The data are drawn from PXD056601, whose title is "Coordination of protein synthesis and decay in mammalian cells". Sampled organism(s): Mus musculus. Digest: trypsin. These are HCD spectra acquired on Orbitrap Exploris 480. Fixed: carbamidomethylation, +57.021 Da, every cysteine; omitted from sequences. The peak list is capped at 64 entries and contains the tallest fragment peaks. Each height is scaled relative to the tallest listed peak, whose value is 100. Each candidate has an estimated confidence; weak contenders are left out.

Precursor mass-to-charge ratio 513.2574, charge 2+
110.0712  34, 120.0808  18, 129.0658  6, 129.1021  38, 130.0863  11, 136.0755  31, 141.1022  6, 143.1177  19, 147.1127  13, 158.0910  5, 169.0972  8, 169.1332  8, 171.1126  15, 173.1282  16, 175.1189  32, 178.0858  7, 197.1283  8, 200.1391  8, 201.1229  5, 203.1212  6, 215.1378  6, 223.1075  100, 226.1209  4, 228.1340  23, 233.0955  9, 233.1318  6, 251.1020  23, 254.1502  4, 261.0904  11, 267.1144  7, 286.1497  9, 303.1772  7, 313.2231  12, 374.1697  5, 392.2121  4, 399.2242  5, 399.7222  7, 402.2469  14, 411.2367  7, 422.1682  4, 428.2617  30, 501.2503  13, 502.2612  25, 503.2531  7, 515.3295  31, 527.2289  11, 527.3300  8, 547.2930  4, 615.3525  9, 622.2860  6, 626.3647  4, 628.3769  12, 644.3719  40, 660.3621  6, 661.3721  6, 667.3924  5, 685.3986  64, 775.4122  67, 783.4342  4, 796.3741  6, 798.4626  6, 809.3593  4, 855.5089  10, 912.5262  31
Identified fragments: 175.1189 (y1); 303.1772 (y2); 402.2469 (y3); 515.3295 (y4); 644.3719 (y5); 775.4122 (y6); 251.1020 (b2); 158.0910 (y1-17); 286.1497 (y2-17); 626.3647 (y5-18); 223.1075 (a2); 136.0755 (immonium Y)
Candidates:
1. SYMELVQR | 99%
Modifications: none | Chemical formula: C44H72N12O14S | Calculated monoisotopic mass: 1024.5012 Da | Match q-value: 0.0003 | Protein match: Protein CIP2A (Cip2a, Q8BWY9) | Organism: Mus musculus | Neutral mass: 1024.500 Da